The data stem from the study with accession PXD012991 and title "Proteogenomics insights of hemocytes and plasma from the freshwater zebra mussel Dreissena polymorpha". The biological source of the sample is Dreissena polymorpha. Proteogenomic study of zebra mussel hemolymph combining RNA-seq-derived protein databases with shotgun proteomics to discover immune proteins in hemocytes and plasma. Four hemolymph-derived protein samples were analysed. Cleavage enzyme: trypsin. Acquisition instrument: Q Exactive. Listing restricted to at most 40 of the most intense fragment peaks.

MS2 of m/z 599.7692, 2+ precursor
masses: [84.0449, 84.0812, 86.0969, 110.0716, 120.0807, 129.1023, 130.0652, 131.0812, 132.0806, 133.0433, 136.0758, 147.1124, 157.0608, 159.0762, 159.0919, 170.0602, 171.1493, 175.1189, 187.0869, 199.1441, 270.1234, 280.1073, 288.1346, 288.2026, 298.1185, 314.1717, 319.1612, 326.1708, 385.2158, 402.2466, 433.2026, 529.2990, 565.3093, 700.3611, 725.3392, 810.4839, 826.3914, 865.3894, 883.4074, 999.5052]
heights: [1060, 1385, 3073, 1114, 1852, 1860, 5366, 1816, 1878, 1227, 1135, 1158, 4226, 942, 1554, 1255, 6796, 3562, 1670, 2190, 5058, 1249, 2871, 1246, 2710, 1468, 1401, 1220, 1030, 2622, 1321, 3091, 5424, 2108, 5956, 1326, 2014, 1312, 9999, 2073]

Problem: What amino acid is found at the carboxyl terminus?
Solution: Arginine (R)

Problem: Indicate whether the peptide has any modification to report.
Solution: Yes. What should be reported: carbamidomethylation on C5.

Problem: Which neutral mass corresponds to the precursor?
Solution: Computed: 1197.524 Da. Method: (m/z − 1.00728) × 2.

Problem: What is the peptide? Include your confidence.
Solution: EWGTC[Carbamidomethyl]YNIR (0.99)

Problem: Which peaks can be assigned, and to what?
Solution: 84.0449 (immonium E-H2O), 86.0969 (immonium L/I), 131.0812 (GT-CO internal), 133.0433 (immonium C(cam)), 136.0758 (immonium Y), 159.0762 (GT internal), 159.0919 (immonium W), 175.1189 (y1), 288.1346 (a2), 288.2026 (y2), 298.1185 (b2-H2O), 385.2158 (y3-NH3), 402.2466 (y3), 433.2026 (y7-H2O²⁺), 565.3093 (y4), 725.3392 (y5), 826.3914 (y6), 883.4074 (y7)

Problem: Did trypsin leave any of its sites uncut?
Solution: There are none.

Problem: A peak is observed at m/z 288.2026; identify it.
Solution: Assignment for m/z 288.2026: y2, i.e. the last 2 residues (IR), charge 1+.

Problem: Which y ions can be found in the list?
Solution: y1, y2, y3, y4, y5, y6 and y7.

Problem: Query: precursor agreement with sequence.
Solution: Referenced to the computed m/z of 599.7691, the error is +0.1 ppm.